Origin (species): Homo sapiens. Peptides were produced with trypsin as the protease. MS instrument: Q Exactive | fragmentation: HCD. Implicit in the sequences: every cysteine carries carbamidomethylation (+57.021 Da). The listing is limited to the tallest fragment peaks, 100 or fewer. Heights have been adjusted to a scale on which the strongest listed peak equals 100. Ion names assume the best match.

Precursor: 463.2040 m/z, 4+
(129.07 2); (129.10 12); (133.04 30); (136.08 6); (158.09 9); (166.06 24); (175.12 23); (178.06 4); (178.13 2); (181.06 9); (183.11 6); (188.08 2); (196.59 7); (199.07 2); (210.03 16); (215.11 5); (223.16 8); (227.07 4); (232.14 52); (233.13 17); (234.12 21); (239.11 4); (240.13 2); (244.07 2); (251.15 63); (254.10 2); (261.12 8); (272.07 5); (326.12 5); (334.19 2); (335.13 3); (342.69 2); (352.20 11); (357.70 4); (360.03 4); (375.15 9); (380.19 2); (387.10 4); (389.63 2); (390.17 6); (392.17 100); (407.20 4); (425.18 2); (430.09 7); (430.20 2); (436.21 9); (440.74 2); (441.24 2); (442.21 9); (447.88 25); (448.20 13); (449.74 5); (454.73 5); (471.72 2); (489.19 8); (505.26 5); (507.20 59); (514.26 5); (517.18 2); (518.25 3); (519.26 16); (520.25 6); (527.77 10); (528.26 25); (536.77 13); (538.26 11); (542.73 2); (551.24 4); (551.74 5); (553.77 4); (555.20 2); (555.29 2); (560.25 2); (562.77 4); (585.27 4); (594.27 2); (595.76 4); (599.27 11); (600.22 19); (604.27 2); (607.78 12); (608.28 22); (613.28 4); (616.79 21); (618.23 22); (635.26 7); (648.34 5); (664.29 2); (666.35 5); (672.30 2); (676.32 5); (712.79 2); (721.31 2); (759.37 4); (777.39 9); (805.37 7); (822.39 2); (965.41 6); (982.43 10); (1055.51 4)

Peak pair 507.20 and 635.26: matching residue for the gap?
The gap is 128.06, which matches glutamine (Q), residue mass 128.06.

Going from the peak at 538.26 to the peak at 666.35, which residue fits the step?
Observed 128.09, residue mass 128.09, matched to lysine (K).

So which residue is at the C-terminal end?
It is arginine (R).

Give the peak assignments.
133.04 immonium C(cam), 136.08 immonium Y, 158.09 y1-NH3, 175.12 y1, 188.08 y3-NH3++, 196.59 y3++, 215.11 y2-NH3, 223.16 a2, 232.14 y2, 233.13 PY-CO internal, 239.11 HT internal, 251.15 b2, 254.10 y4++, 261.12 PY internal, 334.19 b3-H2O, 352.20 b3, 375.15 y3-NH3, 389.63 y6-NH3++, 390.17 PYE internal, 392.17 y3, 425.18 HTGE internal, 454.73 b8-H2O++, 489.19 y4-H2O, 507.20 y4, 519.26 b9-H2O++, 520.25 b5-H2O, 528.26 b9++, 538.26 b5, 599.27 b10-H2O++, 618.23 y5-NH3, 635.26 y5, 666.35 b6, 672.30 b11++, 721.31 b12-NH3++, 1055.51 b9

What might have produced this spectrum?
1. IHTGEKPYECQDCGR (almost certain)

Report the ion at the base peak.
At m/z 392.17 the ion is y3, which denotes the last 3 residues (CGR), charge 1+.